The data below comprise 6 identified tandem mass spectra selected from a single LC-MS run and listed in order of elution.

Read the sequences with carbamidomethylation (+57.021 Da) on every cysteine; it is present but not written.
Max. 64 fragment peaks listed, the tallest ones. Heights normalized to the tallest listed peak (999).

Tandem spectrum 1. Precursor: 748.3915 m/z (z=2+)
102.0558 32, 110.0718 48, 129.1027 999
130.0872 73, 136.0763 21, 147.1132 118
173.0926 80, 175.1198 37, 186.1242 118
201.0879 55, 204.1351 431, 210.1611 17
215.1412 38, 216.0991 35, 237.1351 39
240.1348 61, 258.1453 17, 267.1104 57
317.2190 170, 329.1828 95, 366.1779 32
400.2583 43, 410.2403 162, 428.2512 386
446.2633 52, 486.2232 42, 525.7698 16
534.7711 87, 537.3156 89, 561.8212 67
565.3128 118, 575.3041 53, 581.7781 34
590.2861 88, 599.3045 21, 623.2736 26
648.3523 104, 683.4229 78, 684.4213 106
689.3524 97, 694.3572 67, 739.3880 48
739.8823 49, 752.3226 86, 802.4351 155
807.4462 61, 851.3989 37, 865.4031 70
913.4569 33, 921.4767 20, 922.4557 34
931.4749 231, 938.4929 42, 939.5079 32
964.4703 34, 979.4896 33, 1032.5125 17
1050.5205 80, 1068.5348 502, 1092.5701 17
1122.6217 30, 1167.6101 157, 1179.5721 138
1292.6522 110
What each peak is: 102.0558 (immonium E); 110.0718 (immonium H); 129.1027 (y1-H2O); 130.0872 (y1-NH3); 147.1132 (y1); 173.0926 (a2); 186.1242 (y2-H2O); 201.0879 (b2); 204.1351 (y2); 237.1351 (int(VH)); 240.1348 (int(EK-H2O)); 258.1453 (int(EK)); 267.1104 (int(HE)); 317.2190 (y3); 329.1828 (b3); 366.1779 (int(VHE)); 400.2583 (a4); 410.2403 (b4-H2O); 428.2512 (b4); 446.2633 (y4); 486.2232 (int(ELNE)); 525.7698 (b9(2+)); 534.7711 (y9(2+)); 537.3156 (a5); 565.3128 (b5); 575.3041 (y5); 581.7781 (b10-NH3(2+)); 590.2861 (b10(2+)); 648.3523 (y11(2+)); 689.3524 (y6); 694.3572 (b6); 739.3880 (precursor-H2O(2+)); 739.8823 (precursor-NH3(2+)); 802.4351 (y7); 807.4462 (b7); 913.4569 (y8-H2O); 921.4767 (b8); 931.4749 (y8); 1032.5125 (b9-H2O); 1050.5205 (b9); 1068.5348 (y9); 1167.6101 (y10); 1179.5721 (b10); 1292.6522 (b11)
Match: AEKVHELNEEIGK [99%]
PTMs: none; Order taken from the database: A1-E2

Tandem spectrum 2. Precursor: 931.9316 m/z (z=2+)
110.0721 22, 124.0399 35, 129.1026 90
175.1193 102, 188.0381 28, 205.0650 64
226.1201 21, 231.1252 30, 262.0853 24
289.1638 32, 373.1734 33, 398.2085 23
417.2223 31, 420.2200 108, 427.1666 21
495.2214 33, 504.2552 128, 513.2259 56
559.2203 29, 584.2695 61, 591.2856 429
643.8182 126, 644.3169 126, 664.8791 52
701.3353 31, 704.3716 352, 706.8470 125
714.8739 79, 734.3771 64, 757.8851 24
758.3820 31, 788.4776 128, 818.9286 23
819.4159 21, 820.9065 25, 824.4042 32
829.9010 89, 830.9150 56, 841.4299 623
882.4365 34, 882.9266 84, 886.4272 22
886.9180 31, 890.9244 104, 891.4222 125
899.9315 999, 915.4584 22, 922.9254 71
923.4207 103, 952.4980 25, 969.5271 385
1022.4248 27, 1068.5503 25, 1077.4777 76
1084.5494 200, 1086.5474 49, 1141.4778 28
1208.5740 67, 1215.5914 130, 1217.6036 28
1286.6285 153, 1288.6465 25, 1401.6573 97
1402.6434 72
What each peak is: 110.0721 (immonium H); 175.1193 (y1); 205.0650 (b2); 262.0853 (b3); 289.1638 (y2); 373.1734 (int(GSLD)); 417.2223 (y3); 504.2552 (y4); 559.2203 (b6-H2O); 584.2695 (b7-CH4SO); 591.2856 (y5); 643.8182 (y11(2+)); 644.3169 (y11(2+)+i); 701.3353 (y12(2+)); 704.3716 (y6); 820.9065 (y15-H2O(2+)); 824.4042 (y7-NH3); 829.9010 (y15(2+)); 841.4299 (y7); 899.9315 (precursor-CH4SO(2+)); 922.9254 (precursor-H2O(2+)); 923.4207 (precursor-NH3(2+)); 952.4980 (y8-NH3); 969.5271 (y8); 1022.4248 (b10); 1084.5494 (y9); 1141.4778 (b11-H2O); 1208.5740 (b12-CH4SO); 1215.5914 (y10); 1286.6285 (y11); 1401.6573 (y12)
Match: GM[+15.9949]GSLDAMDKHLSSQNR [99%]
PTMs: oxidation on M2; Order taken from the database: G1-M2, S4-L5

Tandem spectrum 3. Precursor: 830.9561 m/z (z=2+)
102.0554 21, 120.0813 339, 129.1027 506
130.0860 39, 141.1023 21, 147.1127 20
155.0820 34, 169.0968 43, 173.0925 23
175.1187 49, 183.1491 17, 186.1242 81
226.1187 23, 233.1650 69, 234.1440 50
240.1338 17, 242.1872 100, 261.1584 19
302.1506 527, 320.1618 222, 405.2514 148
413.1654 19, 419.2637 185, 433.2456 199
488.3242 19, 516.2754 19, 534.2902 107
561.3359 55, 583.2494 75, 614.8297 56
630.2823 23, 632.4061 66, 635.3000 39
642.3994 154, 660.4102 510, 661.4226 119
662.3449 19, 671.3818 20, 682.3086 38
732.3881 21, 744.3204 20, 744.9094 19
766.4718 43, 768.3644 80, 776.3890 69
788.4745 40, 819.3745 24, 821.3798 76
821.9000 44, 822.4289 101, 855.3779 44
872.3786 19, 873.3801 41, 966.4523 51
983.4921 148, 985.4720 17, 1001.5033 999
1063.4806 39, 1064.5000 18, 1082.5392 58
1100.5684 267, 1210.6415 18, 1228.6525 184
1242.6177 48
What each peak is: 120.0813 (immonium F); 129.1027 (y1-H2O); 130.0860 (y1-NH3); 147.1127 (y1); 155.0820 (b2-H2O); 173.0925 (b2); 186.1242 (int(GK)); 226.1187 (int(PQ)); 233.1650 (int(FI-CO)); 234.1440 (y2); 242.1872 (int(IK)); 261.1584 (int(FI)); 302.1506 (b3-H2O); 320.1618 (b3); 405.2514 (a4); 419.2637 (y4); 433.2456 (b4); 488.3242 (int(FIKV)); 516.2754 (y5-H2O); 534.2902 (y5); 561.3359 (b5); 583.2494 (int(PQNQN[+0.9840])); 614.8297 (y11(2+)); 642.3994 (b6-H2O); 660.4102 (b6); 662.3449 (y6); 671.3818 (y12(2+)); 744.9094 (y13(2+)); 776.3890 (y7); 822.4289 (precursor-NH3(2+)); 983.4921 (y9-H2O); 1001.5033 (y9); 1082.5392 (y10-H2O); 1100.5684 (y10); 1210.6415 (y11-H2O); 1228.6525 (y11)
Match: ATFIKVPQNQN[+0.9840]GKSK [98%]
PTMs: deamidation on N11; Order taken from the database: A1-T2, P7-Q8, G12-K13

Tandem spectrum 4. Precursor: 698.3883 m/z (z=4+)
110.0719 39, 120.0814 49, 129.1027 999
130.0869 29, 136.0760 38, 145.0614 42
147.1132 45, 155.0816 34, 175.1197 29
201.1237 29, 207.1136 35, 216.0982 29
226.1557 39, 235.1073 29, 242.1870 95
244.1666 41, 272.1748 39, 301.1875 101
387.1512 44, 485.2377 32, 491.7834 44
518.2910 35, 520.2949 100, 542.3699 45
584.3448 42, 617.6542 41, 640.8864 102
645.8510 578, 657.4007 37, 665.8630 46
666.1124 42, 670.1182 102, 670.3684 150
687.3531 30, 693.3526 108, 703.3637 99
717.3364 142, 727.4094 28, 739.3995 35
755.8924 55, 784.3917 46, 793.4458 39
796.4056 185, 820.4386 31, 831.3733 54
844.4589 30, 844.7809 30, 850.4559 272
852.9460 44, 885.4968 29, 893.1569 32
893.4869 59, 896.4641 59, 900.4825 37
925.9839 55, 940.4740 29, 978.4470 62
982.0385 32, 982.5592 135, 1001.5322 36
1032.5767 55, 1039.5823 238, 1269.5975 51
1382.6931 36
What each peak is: 129.1027 (y1-H2O); 130.0869 (y1-NH3); 147.1132 (y1); 226.1557 (y2-H2O); 242.1870 (b2); 244.1666 (y2); 301.1875 (y3); 387.1512 (int(GDVD)); 491.7834 (y9(2+)); 520.2949 (y10(2+)); 542.3699 (y5); 584.3448 (y11(2+)); 640.8864 (y12(2+)); 657.4007 (y6); 670.1182 (y26(4+)); 670.3684 (y26(4+)+i); 727.4094 (b7); 755.8924 (b15(2+)); 850.4559 (y25(3+)); 885.4968 (y8); 893.1569 (y26(3+)); 893.4869 (y26(3+)+i); 982.0385 (y19(2+)); 982.5592 (y9); 1032.5767 (y20(2+)); 1039.5823 (y10)
Match: IKGDVDVTGPKVEGDLKGPEVDLKGPK [99%]
PTMs: none; Order taken from the database: G3-V7, G9-D15, E20-V21, L23-K24

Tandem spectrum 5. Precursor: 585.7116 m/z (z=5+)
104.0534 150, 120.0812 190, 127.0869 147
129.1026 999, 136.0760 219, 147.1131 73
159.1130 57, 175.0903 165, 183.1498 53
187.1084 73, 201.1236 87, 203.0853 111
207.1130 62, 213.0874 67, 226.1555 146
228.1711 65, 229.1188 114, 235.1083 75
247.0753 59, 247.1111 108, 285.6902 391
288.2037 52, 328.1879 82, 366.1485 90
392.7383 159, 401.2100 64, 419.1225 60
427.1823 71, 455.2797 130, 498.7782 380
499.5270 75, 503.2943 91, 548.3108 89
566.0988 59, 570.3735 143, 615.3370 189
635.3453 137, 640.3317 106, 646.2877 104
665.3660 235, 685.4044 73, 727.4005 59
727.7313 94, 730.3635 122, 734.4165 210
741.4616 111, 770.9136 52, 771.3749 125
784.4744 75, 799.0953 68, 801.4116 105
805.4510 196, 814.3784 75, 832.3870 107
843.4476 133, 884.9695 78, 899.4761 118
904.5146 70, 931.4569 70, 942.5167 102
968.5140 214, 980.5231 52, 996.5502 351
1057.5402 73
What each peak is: 104.0534 (immonium M); 129.1026 (y1-H2O); 147.1131 (y1); 226.1555 (y2-H2O); 228.1711 (b2); 285.6902 (y5(2+)); 328.1879 (int(VDI)); 392.7383 (y7(2+)); 419.1225 (int(GDMD)); 427.1823 (int(PDVD)); 498.7782 (y9(2+)); 548.3108 (y10(2+)); 570.3735 (y5); 640.3317 (int(PKVEGE)); 646.2877 (b6); 665.3660 (y18(3+)); 685.4044 (y6); 727.4005 (y20(3+)); 727.7313 (y20(3+)+i); 770.9136 (y14(2+)); 784.4744 (y7); 814.3784 (b8-H2O); 832.3870 (b8); 884.9695 (y16(2+)); 931.4569 (b9); 996.5502 (y9)
Match: VKGDMDVSVPKVEGEMKVPDVDIRGPK [99%]
PTMs: none; Order taken from the database: V1-K2, G3-D6, P10-K11, V12-E13, G14-K17, P19-D20, I23-P26

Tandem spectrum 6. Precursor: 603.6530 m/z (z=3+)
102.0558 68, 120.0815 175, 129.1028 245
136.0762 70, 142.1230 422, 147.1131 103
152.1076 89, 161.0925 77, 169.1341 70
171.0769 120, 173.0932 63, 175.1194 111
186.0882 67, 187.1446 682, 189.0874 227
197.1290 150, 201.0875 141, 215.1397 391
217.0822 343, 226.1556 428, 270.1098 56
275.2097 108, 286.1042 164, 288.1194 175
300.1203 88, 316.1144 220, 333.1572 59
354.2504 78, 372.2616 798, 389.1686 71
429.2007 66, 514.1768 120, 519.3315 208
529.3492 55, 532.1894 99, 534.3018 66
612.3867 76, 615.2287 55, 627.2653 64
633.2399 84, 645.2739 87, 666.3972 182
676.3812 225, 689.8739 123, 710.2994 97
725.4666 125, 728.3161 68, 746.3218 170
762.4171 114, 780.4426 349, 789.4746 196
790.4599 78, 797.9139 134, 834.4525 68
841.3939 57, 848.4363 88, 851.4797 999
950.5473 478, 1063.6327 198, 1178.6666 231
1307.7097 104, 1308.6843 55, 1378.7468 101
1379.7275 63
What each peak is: 102.0558 (immonium E); 120.0815 (immonium F); 129.1028 (y1-H2O); 147.1131 (y1); 161.0925 (int(TS-CO)); 171.0769 (int(TS-H2O)); 173.0932 (int(EA-CO)); 186.0882 (int(AN)); 187.1446 (a2); 189.0874 (int(TS)); 197.1290 (b2-H2O); 201.0875 (int(EA)); 215.1397 (b2); 217.0822 (int(SE)); 226.1556 (int(PK)); 270.1098 (int(SEA-H2O)); 275.2097 (y2); 288.1194 (int(SEA)); 316.1144 (int(AED)); 333.1572 (int(ANF)); 354.2504 (y3-H2O); 372.2616 (y3); 389.1686 (int(TSEA)); 429.2007 (int(AEDL)); 519.3315 (y4); 666.3972 (y5); 689.8739 (y12(2+)); 728.3161 (b7-H2O); 746.3218 (b7); 780.4426 (y6); 797.9139 (y14(2+)); 834.4525 (y7-NH3); 841.3939 (b8-H2O); 848.4363 (y15(2+)); 851.4797 (y7); 950.5473 (y8); 1063.6327 (y9); 1178.6666 (y10); 1307.7097 (y11); 1378.7468 (y12)
Match: ITSEAEDLVANFFPKK [99%]
PTMs: none; Order taken from the database: S3-E4

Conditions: Origin (species): Homo sapiens. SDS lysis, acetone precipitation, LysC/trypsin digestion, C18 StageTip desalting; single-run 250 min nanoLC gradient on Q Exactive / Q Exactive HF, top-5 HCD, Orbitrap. Conditions of this sample: material: cell line; strain: PEO1. Digestion of the proteins employed trypsin. Ions fragmented via HCD.